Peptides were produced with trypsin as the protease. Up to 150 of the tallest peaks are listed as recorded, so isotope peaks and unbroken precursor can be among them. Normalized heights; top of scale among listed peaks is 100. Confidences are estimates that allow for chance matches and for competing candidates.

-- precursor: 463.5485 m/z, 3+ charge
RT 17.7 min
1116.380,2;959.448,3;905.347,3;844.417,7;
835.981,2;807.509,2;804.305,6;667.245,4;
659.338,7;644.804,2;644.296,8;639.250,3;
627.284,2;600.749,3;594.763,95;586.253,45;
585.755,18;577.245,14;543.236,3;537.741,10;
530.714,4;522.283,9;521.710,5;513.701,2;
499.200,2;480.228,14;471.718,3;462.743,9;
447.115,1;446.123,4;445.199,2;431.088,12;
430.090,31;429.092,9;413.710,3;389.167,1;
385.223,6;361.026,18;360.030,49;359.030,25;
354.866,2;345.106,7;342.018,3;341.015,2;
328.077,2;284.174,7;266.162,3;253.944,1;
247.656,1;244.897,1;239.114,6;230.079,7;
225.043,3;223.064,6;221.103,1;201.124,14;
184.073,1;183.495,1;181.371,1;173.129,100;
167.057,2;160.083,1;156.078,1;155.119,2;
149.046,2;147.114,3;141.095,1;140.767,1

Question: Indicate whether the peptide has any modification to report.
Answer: No, there is none to report.

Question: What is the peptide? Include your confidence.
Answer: TVNDDANHHTHK [high, 99%]

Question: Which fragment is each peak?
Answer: y1 at 147.114; a2 at 173.129; b2 at 201.124; internal-HT-H2O at 221.103; internal-ND at 230.079; internal-HT at 239.114; y2-H2O at 266.162; y2 at 284.174; internal-NDD at 345.106; y3 at 385.223; internal-NHH at 389.167; y7-H2O^2 at 413.710; y8-NH3^2 at 471.718; y8^2 at 480.228; y4 at 522.283; y9^2 at 537.741; y10-H2O^2 at 585.755; y10-NH3^2 at 586.253; y10^2 at 594.763; y11^2 at 644.296; y11^2 isotope at 644.804; y5 at 659.338; y7 at 844.417; y8 at 959.448